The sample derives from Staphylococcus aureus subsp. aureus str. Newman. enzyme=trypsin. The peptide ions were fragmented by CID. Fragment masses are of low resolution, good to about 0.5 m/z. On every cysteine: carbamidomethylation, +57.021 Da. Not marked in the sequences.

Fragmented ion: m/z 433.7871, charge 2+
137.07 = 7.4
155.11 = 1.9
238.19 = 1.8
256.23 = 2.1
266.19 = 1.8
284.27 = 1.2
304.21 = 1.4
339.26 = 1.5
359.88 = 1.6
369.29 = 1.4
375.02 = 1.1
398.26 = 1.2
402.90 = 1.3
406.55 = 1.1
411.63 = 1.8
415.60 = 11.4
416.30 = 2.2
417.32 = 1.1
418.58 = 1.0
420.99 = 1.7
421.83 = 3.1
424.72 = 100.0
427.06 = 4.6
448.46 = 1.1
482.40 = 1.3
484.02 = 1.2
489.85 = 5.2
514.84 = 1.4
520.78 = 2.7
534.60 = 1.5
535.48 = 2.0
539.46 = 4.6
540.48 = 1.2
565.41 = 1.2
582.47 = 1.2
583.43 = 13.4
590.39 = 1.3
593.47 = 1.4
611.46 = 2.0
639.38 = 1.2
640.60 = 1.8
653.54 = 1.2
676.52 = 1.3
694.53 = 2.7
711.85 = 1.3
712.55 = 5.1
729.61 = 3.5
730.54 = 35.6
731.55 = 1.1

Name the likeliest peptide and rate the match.
1. K(+8.01)FTLLTK(+8.01) [confident, 99%]

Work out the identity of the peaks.
137.07 y1-H2O; 424.72 prec-H2O++; 583.43 y5; 611.46 b5; 694.53 b6-H2O; 730.54 y6; 731.55 y6 isotope

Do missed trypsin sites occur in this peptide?
There are none.

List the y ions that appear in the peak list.
y5 and y6.

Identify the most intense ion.
m/z 424.72 is due to prec-H2O++, that is, the whole peptide after loss of water.

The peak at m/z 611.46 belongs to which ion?
The ion b5 gives the peak at m/z 611.46; it corresponds to the first 5 residues (KFTLL), charge 1+.